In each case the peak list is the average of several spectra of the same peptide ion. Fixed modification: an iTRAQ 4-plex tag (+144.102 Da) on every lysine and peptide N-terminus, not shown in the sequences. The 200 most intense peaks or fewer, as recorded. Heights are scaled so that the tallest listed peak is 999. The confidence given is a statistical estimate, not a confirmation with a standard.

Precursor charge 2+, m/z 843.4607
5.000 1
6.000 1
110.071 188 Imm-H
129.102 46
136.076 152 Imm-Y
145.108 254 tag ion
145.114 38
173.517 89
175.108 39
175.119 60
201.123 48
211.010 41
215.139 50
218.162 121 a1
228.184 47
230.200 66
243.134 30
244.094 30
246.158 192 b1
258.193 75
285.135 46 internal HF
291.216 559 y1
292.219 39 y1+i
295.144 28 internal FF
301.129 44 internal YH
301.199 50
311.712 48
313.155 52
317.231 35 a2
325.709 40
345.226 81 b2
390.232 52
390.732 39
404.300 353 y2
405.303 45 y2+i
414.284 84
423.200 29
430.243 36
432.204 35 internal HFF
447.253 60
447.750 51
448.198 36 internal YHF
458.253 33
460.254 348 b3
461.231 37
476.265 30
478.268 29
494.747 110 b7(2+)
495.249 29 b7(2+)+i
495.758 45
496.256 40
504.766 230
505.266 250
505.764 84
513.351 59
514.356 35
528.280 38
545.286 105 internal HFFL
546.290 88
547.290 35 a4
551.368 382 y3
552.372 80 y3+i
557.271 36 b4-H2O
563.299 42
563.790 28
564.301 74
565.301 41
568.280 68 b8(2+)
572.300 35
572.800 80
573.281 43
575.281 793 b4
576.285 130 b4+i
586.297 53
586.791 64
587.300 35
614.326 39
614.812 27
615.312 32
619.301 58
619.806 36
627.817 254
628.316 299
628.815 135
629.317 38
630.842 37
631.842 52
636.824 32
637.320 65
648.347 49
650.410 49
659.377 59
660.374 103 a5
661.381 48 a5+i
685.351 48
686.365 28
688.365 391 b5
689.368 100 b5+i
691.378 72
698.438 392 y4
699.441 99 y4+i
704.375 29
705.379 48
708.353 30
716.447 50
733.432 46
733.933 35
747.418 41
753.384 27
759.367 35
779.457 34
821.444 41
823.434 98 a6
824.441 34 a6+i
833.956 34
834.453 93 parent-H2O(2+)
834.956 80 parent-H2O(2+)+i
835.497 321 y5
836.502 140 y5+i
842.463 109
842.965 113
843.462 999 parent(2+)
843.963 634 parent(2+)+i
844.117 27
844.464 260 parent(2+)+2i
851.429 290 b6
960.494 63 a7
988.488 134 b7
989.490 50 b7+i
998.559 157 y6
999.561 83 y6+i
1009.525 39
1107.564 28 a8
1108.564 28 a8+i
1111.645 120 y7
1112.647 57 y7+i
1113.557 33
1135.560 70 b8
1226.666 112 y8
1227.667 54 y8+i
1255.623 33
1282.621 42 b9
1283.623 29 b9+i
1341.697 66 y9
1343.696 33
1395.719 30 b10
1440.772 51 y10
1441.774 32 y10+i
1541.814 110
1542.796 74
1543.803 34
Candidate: TVDDLYHFFLK, almost certain, 99%
PTMs: only the fixed ones; Molecular formula: C76[13C]6H120N16[15N]2O20; Bonds covered: 10 of 10; Order not shown by the fragments: none

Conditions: Species of origin: Plasmodium falciparum. These are HCD spectra.